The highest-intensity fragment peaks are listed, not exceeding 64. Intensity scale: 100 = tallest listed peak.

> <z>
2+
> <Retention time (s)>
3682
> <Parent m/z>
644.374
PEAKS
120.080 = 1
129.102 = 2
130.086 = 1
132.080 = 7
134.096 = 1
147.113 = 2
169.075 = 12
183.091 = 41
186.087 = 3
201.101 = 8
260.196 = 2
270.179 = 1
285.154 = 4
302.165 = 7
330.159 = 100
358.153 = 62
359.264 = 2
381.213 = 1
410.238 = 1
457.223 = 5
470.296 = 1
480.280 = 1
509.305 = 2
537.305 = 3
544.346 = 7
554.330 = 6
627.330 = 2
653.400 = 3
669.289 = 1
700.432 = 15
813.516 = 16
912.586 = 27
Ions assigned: {"147.113": "y_1 +K", "260.196": "y_2 +I", "359.264": "y_3 +V", "544.346": "y_5 +GQ", "700.432": "y_7 +GV", "813.516": "y_8 +L", "912.586": "y_9 +V", "129.102": "y_1-H2O", "130.086": "y_1-NH3", "470.296": "y_4-NH3", "358.153": "b_2-H2O", "457.223": "b_3-H2O", "627.330": "b_5-H2O", "201.101": "a_1", "186.087": "internal-GQ", "270.179": "internal-VLG", "285.154": "internal-VGQ", "120.080": "imm(F)"}
Peptide call: (+42.01)-WFVLGVGQVIK
Reliability: 0.99
Lower-ranked matches: none
Calculated mass: 1286.7387 Da; Explained intensity: 46%; Bonds covered: 7 of 10; Protein: Peptidyl-prolyl cis-trans isomerase FKBP7 (FKBP7, Q9Y680); Location: 84-94; Order not shown by the fragments: W1-F2, G5-V6, G7-Q8

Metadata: The biological material was derived from Homo sapiens. The peptides result from digestion with trypsin. These are HCD spectra.